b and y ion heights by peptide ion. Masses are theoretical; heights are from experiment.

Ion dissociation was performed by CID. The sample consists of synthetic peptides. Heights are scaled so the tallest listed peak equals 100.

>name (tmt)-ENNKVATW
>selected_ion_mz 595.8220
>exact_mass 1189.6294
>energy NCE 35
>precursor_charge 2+
m/z & norm. int. & assignment \\
205.0972 & 11 & y1 \\
306.1448 & 14 & y2 \\
358.2004 & 3 & b4²⁺ \\
359.2128 & 14 & b1 \\
377.1819 & 4 & y3 \\
407.7346 & 1 & b5²⁺ \\
416.7192 & 4 & y7²⁺ \\
443.2532 & 35 & b6²⁺ \\
473.2557 & 9 & b2 \\
476.2504 & 5 & y4 \\
493.7770 & 100 & b7²⁺ \\
587.2986 & 54 & b3 \\
718.3882 & 30 & y6 \\
814.4620 & 29 & b5 \\
832.4312 & 15 & y7 \\
885.4991 & 13 & b6 \\
986.5468 & 11 & b7 \\
//

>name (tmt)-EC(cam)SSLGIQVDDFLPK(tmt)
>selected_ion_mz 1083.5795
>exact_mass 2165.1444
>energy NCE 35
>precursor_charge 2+
m/z & norm. int. & assignment \\
359.2128 & 3 & b1 \\
376.2757 & 8 & y1 \\
473.3285 & 100 & y2 \\
519.2435 & 5 & b2 \\
586.4125 & 8 & y3 \\
606.2755 & 6 & b3 \\
693.3075 & 15 & b4 \\
733.4810 & 42 & y4 \\
806.3916 & 20 & b5 \\
848.5079 & 31 & y5 \\
863.4130 & 31 & b6 \\
963.5349 & 14 & y6 \\
976.4971 & 36 & b7 \\
1062.6033 & 10 & y7 \\
1104.5557 & 20 & b8 \\
1190.6619 & 13 & y8 \\
1203.6241 & 14 & b9 \\
1303.7460 & 4 & y9 \\
1318.6510 & 40 & b10 \\
1360.7673 & 17 & y10 \\
1433.6780 & 50 & b11 \\
1473.8514 & 4 & y11 \\
1560.8834 & 3 & y12 \\
1580.7463 & 20 & b12 \\
1647.9155 & 3 & y13 \\
1693.8304 & 47 & b13 \\
1790.8832 & 2 & b14 \\
1807.9462 & 3 & y14 \\
//

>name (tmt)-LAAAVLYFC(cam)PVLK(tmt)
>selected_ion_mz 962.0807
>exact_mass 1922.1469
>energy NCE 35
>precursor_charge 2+
m/z & norm. int. & assignment \\
343.2543 & 8 & b1 \\
376.2757 & 14 & y1 \\
414.2914 & 12 & b2 \\
485.3285 & 21 & b3 \\
489.3598 & 17 & y2 \\
556.3656 & 31 & b4 \\
588.4282 & 1 & y3 \\
655.4340 & 50 & b5 \\
684.4016 & 4 & y9²⁺ \\
685.4810 & 100 & y4 \\
768.5181 & 52 & b6 \\
845.5116 & 24 & y5 \\
931.5814 & 37 & b7 \\
992.5800 & 32 & y6 \\
1078.6498 & 20 & b8 \\
1155.6433 & 34 & y7 \\
1238.6805 & 51 & b9 \\
1268.7274 & 30 & y8 \\
1367.7959 & 10 & y9 \\
1434.8016 & 4 & b11 \\
1438.8330 & 9 & y10 \\
1509.8701 & 6 & y11 \\
1547.8857 & 4 & b12 \\
1580.9072 & 8 & y12 \\
//

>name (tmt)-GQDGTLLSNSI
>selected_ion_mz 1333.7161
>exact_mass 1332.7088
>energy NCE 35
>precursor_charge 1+
m/z & norm. int. & assignment \\
415.2502 & 7 & b2 \\
530.2772 & 100 & b3 \\
587.2986 & 7 & b4 \\
688.3463 & 33 & b5 \\
801.4304 & 65 & b6 \\
914.5145 & 91 & b7 \\
1001.5465 & 34 & b8 \\
1115.5895 & 52 & b9 \\
1202.6215 & 40 & b10 \\
//

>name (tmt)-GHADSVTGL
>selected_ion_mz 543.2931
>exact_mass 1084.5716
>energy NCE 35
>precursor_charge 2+
m/z & norm. int. & assignment \\
189.1234 & 3 & y2 \\
290.1711 & 22 & y3 \\
305.6609 & 11 & b4²⁺ \\
349.1770 & 20 & b5²⁺ \\
398.7112 & 28 & b6²⁺ \\
424.2506 & 7 & b2 \\
449.2350 & 88 & b7²⁺ \\
476.2715 & 3 & y5 \\
477.7458 & 100 & b8²⁺ \\
495.2877 & 7 & b3 \\
610.3146 & 13 & b4 \\
662.3356 & 1 & y7 \\
697.3467 & 8 & b5 \\
796.4151 & 68 & b6 \\
897.4628 & 3 & b7 \\
954.4843 & 1 & b8 \\
//

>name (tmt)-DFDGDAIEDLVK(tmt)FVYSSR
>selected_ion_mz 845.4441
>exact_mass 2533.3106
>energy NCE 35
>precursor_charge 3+
m/z & norm. int. & assignment \\
262.1510 & 3 & y2 \\
345.1971 & 12 & b1 \\
349.1830 & 3 & y3 \\
379.6952 & 3 & y6²⁺ \\
492.2656 & 8 & b2 \\
512.2463 & 10 & y4 \\
558.3242 & 13 & y7²⁺ \\
607.2925 & 49 & b3 \\
607.8584 & 25 & y8²⁺ \\
611.3148 & 6 & y5 \\
664.3140 & 100 & b4 \\
721.9139 & 22 & y10²⁺ \\
758.3832 & 19 & y6 \\
779.3409 & 56 & b5 \\
786.4352 & 16 & y11²⁺ \\
850.3781 & 13 & b6 \\
878.4958 & 74 & y13²⁺ \\
888.9746 & 20 & b12²⁺ \\
936.0092 & 5 & y14²⁺ \\
962.5089 & 16 & b13²⁺ \\
963.4621 & 12 & b7 \\
964.5200 & 81 & y15²⁺ \\
1012.0430 & 11 & b14²⁺ \\
1022.0334 & 11 & y16²⁺ \\
1092.5046 & 9 & b8 \\
1093.5747 & 13 & b15²⁺ \\
1095.5676 & 21 & y17²⁺ \\
1115.6411 & 11 & y7 \\
1137.0907 & 6 & b16²⁺ \\
1180.6067 & 18 & b17²⁺ \\
1207.5316 & 36 & b9 \\
1214.7095 & 6 & y8 \\
1320.6157 & 2 & b10 \\
1327.7936 & 3 & y9 \\
1419.6841 & 3 & b11 \\
1442.8204 & 2 & y10 \\
1571.8630 & 2 & y11 \\
//

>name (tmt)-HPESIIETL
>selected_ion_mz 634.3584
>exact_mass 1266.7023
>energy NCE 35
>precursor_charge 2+
m/z & norm. int. & assignment \\
233.1496 & 7 & y2 \\
340.6819 & 3 & b4²⁺ \\
362.1922 & 5 & y3 \\
367.2291 & 7 & b1 \\
397.2239 & 17 & b5²⁺ \\
453.7660 & 24 & b6²⁺ \\
475.2762 & 4 & y4 \\
518.2872 & 86 & b7²⁺ \\
568.8111 & 100 & b8²⁺ \\
588.3603 & 6 & y5 \\
593.3245 & 5 & b3 \\
675.3923 & 1 & y6 \\
680.3565 & 3 & b4 \\
793.4406 & 26 & b5 \\
901.4877 & 6 & y8 \\
906.5247 & 30 & b6 \\
1035.5673 & 16 & b7 \\
//

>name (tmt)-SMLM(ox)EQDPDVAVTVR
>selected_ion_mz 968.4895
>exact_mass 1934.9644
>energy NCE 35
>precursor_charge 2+
m/z & norm. int. & assignment \\
317.2022 & 1 & b1 \\
375.2350 & 3 & y3 \\
448.2427 & 4 & b2 \\
474.3035 & 1 & y4 \\
545.3406 & 3 & y5 \\
561.3268 & 5 & b3 \\
644.4090 & 33 & y6 \\
688.3297 & 1 & y12²⁺ \\
708.3622 & 3 & b4 \\
837.4048 & 4 & b5 \\
856.4887 & 100 & y8 \\
1080.4904 & 57 & b7 \\
1099.5742 & 4 & y10 \\
1228.6168 & 9 & y11 \\
1292.5699 & 13 & b9 \\
1375.6522 & 3 & y12 \\
1391.6384 & 4 & b10 \\
1488.7363 & 1 & y13 \\
1561.7439 & 3 & b12 \\
1761.8600 & 1 & b14 \\
//

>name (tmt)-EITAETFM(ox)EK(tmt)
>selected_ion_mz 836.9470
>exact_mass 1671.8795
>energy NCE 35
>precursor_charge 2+
m/z & norm. int. & assignment \\
359.2128 & 76 & b1 \\
376.2757 & 58 & y1 \\
450.7386 & 1 & y5²⁺ \\
472.2969 & 63 & b2 \\
505.3183 & 27 & y2 \\
515.2598 & 1 & y6²⁺ \\
573.3445 & 51 & b3 \\
601.3022 & 1 & y8²⁺ \\
644.3817 & 42 & b4 \\
652.3537 & 20 & y3 \\
657.8443 & 4 & y9²⁺ \\
773.4243 & 100 & b5 \\
799.4221 & 22 & y4 \\
874.4719 & 36 & b6 \\
900.4698 & 66 & y5 \\
1021.5403 & 30 & b7 \\
1029.5125 & 34 & y6 \\
1100.5496 & 35 & y7 \\
1168.5757 & 16 & b8 \\
1201.5972 & 63 & y8 \\
1297.6183 & 38 & b9 \\
1314.6813 & 39 & y9 \\
//

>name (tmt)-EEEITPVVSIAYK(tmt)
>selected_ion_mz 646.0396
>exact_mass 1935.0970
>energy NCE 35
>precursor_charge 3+
m/z & norm. int. & assignment \\
376.2757 & 59 & y1 \\
504.8182 & 2 & y7²⁺ \\
539.3391 & 100 & y2 \\
553.3445 & 6 & y8²⁺ \\
603.8684 & 4 & y9²⁺ \\
610.3762 & 96 & y3 \\
617.2980 & 13 & b3 \\
660.4105 & 2 & y10²⁺ \\
723.4603 & 28 & y4 \\
724.9318 & 8 & y11²⁺ \\
730.3821 & 19 & b4 \\
789.4531 & 4 & y12²⁺ \\
810.4922 & 8 & y5 \\
831.4297 & 28 & b5 \\
1027.5509 & 6 & b7 \\
1126.6193 & 4 & b8 \\
//

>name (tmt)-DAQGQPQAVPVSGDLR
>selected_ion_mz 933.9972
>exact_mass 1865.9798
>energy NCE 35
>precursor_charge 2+
m/z & norm. int. & assignment \\
288.2030 & 26 & y2 \\
345.1971 & 13 & b1 \\
416.2343 & 7 & b2 \\
460.2514 & 1 & y4 \\
544.2928 & 16 & b3 \\
547.2834 & 5 & y5 \\
569.8144 & 1 & y11²⁺ \\
601.3143 & 12 & b4 \\
646.3519 & 1 & y6 \\
726.3837 & 6 & y14²⁺ \\
729.3729 & 82 & b5 \\
743.4046 & 100 & y7 \\
826.4257 & 2 & b6 \\
842.4730 & 15 & y8 \\
913.5101 & 8 & y9 \\
954.4843 & 10 & b7 \\
1025.5214 & 31 & b8 \\
1041.5687 & 2 & y10 \\
1124.5897 & 82 & b9 \\
1138.6215 & 84 & y11 \\
1266.6801 & 4 & y12 \\
1320.7109 & 6 & b11 \\
1323.7015 & 16 & y13 \\
1407.7429 & 2 & b12 \\
1451.7601 & 4 & y14 \\
1522.7972 & 15 & y15 \\
1579.7914 & 47 & b14 \\
1692.8755 & 4 & b15 \\
//

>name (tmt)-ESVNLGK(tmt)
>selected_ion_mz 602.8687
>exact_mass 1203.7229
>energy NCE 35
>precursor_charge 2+
m/z & norm. int. & assignment \\
330.7157 & 3 & y4²⁺ \\
359.2128 & 52 & b1 \\
376.2757 & 36 & y1 \\
433.2972 & 81 & y2 \\
446.2448 & 48 & b2 \\
545.3132 & 47 & b3 \\
546.3813 & 63 & y3 \\
659.3562 & 59 & b4 \\
660.4242 & 100 & y4 \\
759.4926 & 30 & y5 \\
772.4402 & 43 & b5 \\
829.4617 & 18 & b6 \\
846.5247 & 87 & y6 \\
//

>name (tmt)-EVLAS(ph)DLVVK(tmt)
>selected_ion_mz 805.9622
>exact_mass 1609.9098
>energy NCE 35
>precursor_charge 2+
m/z & norm. int. & assignment \\
359.2128 & 20 & b1 \\
376.2757 & 100 & y1 \\
401.7654 & 5 & y5²⁺ \\
458.2812 & 24 & b2 \\
475.3441 & 48 & y2 \\
485.2646 & 6 & y6²⁺ \\
520.7831 & 8 & y7²⁺ \\
571.3653 & 27 & b3 \\
574.4125 & 26 & y3 \\
577.3252 & 12 & y8²⁺ \\
626.8594 & 4 & y9²⁺ \\
642.4024 & 30 & b4 \\
687.4966 & 80 & y4 \\
924.4277 & 27 & b6 \\
969.5219 & 8 & y6 \\
1037.5117 & 15 & b7 \\
1040.5591 & 7 & y7 \\
1136.5802 & 24 & b8 \\
1153.6431 & 12 & y8 \\
1235.6486 & 35 & b9 \\
1252.7115 & 14 & y9 \\
//